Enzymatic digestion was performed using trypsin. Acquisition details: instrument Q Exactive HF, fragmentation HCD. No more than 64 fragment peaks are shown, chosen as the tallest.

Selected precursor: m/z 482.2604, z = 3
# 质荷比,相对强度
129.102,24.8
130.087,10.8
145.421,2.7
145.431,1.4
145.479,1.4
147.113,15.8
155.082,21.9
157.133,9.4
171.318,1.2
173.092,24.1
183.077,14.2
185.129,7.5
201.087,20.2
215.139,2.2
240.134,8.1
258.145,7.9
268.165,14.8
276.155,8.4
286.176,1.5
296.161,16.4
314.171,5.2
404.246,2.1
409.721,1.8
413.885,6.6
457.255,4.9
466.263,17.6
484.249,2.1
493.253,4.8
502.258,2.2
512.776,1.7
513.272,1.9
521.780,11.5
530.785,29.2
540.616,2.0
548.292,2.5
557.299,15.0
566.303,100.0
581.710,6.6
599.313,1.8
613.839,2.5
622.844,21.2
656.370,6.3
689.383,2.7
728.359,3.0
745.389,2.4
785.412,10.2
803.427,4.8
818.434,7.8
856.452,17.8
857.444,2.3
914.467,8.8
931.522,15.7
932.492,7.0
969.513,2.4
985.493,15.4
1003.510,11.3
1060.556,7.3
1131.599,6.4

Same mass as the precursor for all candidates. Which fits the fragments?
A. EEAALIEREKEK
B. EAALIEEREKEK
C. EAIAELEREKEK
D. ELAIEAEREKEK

Answer: C
Number of matched b and y ions: 8 for A, 10 for B, 14 for C and 9 for D.

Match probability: 99%
Peaks accounted for: 129.102 is y1-H2O, 130.087 is y1-NH3, 147.113 is y1, 157.133 is int(AI-CO), 173.092 is a2, 183.077 is b2-H2O, 185.129 is int(AI), 201.087 is b2, 258.145 is y2-H2O, 276.155 is y2, 286.176 is a3, 296.161 is b3-H2O, 314.171 is b3, 404.246 is y3, 409.721 is y6^2+, 457.255 is y7-H2O^2+, 466.263 is y7^2+, 521.780 is y8-H2O^2+, 530.785 is y8^2+, 557.299 is y9-H2O^2+, 566.303 is y9^2+, 613.839 is y10-H2O^2+, 622.844 is y10^2+, 818.434 is y6, 931.522 is y7, 1060.556 is y8, 1131.599 is y9